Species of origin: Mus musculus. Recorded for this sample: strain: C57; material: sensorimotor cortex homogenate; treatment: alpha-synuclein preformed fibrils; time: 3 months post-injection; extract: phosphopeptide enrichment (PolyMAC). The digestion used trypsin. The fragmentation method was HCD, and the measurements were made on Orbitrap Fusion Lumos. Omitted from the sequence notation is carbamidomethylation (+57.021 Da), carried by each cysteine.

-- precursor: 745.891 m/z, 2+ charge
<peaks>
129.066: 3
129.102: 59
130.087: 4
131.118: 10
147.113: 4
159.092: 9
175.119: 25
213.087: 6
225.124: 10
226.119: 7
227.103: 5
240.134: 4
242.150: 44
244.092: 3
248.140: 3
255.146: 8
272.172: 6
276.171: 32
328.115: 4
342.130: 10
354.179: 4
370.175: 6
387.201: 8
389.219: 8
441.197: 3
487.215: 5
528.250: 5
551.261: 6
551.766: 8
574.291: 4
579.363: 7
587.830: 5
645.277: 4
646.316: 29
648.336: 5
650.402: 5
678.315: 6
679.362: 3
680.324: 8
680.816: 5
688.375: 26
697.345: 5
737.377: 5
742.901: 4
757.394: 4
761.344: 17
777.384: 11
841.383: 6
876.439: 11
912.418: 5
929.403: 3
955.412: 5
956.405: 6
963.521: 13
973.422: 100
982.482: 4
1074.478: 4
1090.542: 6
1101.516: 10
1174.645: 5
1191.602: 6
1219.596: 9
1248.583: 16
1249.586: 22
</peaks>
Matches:
1. DQQRPSEAPPIPR: 99%
Modifications: none; Theoretical neutral mass: 1489.7637 Da; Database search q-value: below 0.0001; Protein: Ras and Rab interactor 1 (Rin1, Q921Q7); Taxon: Mus musculus; Observed mass: 1489.767 Da
Annotated peaks: 688.38 [y12²⁺], 175.12 [y1], 963.52 [y9], 1219.60 [b11], 255.15 [y2-NH3], 579.36 [y5], 841.38 [b7], 272.17 [y2], 737.38 [parent-NH3²⁺], 912.42 [b8], 528.25 [b4], 650.40 [y6], 679.36 [y12-H2O²⁺], 244.09 [b2]
Probable co-eluting peptide: IQFKPDDGTTPDR (2+, m/z 745.37): 242.15 [b2], 387.20 [y3], 389.22 [b3], 646.32 [y6], 761.34 [y7], 973.42 [y9], 1101.52 [y10], 1248.58 [y11]